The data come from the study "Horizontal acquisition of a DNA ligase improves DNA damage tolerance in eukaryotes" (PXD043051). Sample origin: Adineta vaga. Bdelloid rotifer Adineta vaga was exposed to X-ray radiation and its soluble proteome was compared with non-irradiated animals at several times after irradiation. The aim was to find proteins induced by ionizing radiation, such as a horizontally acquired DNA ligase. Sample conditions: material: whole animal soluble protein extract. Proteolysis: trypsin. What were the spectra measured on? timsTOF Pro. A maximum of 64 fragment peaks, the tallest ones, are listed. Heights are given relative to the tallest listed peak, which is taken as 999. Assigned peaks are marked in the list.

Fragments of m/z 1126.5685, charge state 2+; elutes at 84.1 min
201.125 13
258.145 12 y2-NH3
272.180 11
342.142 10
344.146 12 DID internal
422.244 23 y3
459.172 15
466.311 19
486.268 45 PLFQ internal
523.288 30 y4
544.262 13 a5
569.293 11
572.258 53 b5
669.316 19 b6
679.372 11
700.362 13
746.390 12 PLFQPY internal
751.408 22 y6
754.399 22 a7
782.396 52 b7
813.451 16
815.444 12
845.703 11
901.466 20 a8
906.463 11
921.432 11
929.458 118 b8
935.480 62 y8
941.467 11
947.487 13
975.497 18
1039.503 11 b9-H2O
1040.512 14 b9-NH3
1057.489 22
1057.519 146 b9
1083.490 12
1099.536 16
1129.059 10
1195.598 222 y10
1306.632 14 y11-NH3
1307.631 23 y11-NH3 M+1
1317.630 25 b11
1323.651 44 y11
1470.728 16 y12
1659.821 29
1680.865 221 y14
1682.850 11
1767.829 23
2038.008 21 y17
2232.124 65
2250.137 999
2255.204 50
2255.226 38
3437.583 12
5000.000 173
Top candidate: VDIDEPLFQPYPSDITFQK
Chance of being right: 0.99
Mods: none
Chemical formula: C105H154N22O33
Calculated monoisotopic mass: 2251.1049 Da
Error: +7.8 ppm
Share of listed intensity explained: 43%
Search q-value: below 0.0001
Precursor neutral mass: 2251.122 Da
Residues whose order the peaks leave open: V1-D2, I3-E5, P10-Y11, P12-S13, D14-I15, F17-K19